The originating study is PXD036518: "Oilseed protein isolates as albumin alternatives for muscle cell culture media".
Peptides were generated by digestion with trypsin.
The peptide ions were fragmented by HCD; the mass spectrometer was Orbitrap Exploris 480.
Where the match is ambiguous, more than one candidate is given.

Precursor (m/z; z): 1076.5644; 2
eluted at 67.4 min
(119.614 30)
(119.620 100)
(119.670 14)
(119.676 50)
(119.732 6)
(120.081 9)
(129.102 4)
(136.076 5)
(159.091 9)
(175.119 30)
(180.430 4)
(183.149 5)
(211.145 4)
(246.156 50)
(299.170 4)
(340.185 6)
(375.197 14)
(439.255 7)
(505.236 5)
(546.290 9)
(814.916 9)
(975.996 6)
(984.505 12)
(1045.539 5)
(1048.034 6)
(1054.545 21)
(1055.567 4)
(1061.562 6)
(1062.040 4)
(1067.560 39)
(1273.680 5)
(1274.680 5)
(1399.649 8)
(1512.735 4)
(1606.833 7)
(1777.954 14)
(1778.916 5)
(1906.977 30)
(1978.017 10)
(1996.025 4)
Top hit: unassigned